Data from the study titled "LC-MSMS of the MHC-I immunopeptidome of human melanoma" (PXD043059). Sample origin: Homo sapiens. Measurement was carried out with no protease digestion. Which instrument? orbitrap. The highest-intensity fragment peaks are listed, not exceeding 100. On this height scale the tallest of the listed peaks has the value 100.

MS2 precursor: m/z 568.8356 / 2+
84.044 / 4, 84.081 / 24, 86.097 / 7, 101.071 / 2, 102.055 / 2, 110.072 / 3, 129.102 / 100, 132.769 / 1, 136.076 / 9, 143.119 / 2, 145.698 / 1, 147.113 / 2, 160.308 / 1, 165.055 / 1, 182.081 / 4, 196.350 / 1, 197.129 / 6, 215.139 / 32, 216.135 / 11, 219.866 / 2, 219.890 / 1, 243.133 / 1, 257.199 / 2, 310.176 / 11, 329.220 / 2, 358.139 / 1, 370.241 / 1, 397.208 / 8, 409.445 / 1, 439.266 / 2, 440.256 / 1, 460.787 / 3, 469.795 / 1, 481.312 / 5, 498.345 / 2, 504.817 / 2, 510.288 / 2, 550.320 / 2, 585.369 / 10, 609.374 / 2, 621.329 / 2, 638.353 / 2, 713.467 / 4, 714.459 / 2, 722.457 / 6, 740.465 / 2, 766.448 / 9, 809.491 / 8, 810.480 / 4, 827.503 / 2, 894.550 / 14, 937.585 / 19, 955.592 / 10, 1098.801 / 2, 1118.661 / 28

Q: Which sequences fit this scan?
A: EIKKQLSKY
P(correct): 90%

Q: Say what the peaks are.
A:
215.139,a2
84.081,imm. K-NH3
937.585,b8-H2O
894.550,y7
310.176,y2
216.135,internal SK
955.592,b8
766.448,y6
136.076,imm. Y
397.208,y3
809.491,b7-H2O
86.097,imm. L/I
722.457,b6-H2O
481.312,b4-H2O
84.044,imm. E-H2O
182.081,y1
810.480,b7-NH3
257.199,internal KK
510.288,y4
827.503,b7
740.465,b6
101.071,imm. Q
621.329,y5-NH3
609.374,b5-H2O
638.353,y5
102.055,a1
439.266,y7-NH3(2+)
329.220,internal LSK
243.133,b2
469.795,b8-NH3(2+)